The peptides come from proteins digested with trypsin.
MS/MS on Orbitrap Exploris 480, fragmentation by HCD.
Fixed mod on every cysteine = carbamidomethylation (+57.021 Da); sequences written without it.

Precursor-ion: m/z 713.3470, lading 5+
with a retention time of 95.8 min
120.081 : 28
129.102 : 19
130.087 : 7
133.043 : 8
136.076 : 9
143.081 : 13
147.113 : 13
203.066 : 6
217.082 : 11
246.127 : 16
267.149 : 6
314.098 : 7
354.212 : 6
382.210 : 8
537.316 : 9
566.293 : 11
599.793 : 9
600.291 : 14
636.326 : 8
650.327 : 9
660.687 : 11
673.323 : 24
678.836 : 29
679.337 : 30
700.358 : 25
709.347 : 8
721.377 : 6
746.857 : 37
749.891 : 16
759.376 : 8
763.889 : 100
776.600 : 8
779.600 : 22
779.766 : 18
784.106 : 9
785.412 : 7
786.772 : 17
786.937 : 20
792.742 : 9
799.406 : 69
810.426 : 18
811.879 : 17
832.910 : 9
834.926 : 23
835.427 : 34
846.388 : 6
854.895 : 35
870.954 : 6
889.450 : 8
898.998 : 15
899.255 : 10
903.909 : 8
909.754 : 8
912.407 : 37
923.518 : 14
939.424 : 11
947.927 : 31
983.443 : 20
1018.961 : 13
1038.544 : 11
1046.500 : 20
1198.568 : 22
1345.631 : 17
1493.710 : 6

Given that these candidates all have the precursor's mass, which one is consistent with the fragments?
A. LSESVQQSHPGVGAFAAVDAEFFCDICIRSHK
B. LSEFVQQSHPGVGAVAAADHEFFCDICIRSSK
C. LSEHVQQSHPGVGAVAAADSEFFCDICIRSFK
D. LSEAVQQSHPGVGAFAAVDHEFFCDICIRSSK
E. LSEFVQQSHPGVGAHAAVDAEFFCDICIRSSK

Answer: C
The b and y ions that match come to 1 for A, 1 for B, 22 for C, 1 for D and 1 for E.

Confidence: 90%
Annotation: y1 (147.113), y4 (537.316), y6 (810.426), y7 (923.518), y8 (1038.544), y9 (1198.568), y9(2+) (599.793), y10 (1345.631), y10(2+) (673.323), y11(2+) (746.857), y13(2+) (854.895), y14(2+) (912.407), y15(2+) (947.927), y16(2+) (983.443), y17(2+) (1018.961), b5 (566.293), b9 (1046.500), b12(2+) (650.327), b13(2+) (678.836), b15(2+) (763.889), b16(2+) (799.406), b17(2+) (834.926), y1-H2O (129.102), y1-NH3 (130.087), y13-NH3(2+) (846.388), AA internal (143.081), DS internal (203.066), SE internal (217.082), PGVGA internal (382.210), Imm-F (120.081), Imm-C(cam) (133.043), b13(2+)+i (679.337), b17(2+)+i (835.427)